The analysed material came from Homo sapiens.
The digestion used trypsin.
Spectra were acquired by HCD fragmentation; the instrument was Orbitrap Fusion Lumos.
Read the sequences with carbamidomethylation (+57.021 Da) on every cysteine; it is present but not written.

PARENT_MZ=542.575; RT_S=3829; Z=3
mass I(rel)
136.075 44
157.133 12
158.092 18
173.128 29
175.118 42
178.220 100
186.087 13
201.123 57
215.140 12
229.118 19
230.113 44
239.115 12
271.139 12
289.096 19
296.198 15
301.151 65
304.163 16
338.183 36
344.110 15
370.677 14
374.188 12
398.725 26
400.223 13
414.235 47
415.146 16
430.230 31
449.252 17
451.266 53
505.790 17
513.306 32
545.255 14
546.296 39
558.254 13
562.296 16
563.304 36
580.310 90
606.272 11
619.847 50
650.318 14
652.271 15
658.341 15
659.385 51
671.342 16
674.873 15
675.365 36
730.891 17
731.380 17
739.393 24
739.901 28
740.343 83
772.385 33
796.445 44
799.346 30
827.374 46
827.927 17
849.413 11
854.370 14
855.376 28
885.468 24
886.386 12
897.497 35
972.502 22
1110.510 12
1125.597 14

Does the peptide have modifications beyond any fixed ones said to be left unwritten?
Yes, report a diglycine remnant of ubiquitin on K2.

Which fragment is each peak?
ion	m/z
y1 +R	175.118
y2 +Y	338.183
y3 +L	451.266
y4 +E	580.310
y5 +C	740.343
y5 2+	370.677
y6 +S	827.374
b2 +MK(+114.04)	374.188
b4 +YD	652.271
b5 +F	799.346
b6 +S	886.386
y1-NH3	158.092
y4-H2O	562.296
Y immonium	136.075

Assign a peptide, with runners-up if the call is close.
MK(+114.04)YDFSCELYR, 0.99

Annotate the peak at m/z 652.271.
The peak at m/z 652.271 is the ion b4, which here means the first 4 residues (MKYD), charge 1+.